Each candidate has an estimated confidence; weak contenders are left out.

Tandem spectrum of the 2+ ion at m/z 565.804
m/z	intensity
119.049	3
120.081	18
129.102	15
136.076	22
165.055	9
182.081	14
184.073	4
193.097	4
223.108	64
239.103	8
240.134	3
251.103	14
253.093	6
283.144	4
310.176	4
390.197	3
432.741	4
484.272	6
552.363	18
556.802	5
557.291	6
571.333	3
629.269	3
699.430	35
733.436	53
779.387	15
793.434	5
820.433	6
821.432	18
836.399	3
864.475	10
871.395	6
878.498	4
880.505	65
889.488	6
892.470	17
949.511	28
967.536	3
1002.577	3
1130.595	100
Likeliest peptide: SYFPRGLKY
Probability: 0.98
Molecular formula: C55H79N13O13 | Calculated mass: 1129.5920 Da | Matched intensity: 66% | Bond coverage: 4 of 8 | Taxon: Homo sapiens
Peak labels: imm(F) at 120.081, imm(Y) at 136.076, y1 at 182.081, a2 at 223.108, b2 at 251.103, y2 at 310.176, internal-PRGLK at 552.363, p-H2O++ at 556.802, p-NH3++ at 557.291, y6 at 733.436, a7 at 793.434, b7 at 821.432, y7 at 880.505, p at 1130.595

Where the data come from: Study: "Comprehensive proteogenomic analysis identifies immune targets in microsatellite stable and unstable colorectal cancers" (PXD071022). The sample under study is from Homo sapiens. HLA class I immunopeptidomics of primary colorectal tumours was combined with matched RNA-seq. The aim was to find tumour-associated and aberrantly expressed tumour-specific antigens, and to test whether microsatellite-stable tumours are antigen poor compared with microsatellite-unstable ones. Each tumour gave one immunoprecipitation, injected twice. Experimental condition: material: primary tumor tissue (colon); clinical group: colorectal adenocarcinoma; extract: HLA class I peptides (W6/32 immunoprecipitation). A protease was not used on the sample before the peptides were measured. Source instrument: Orbitrap Ascend.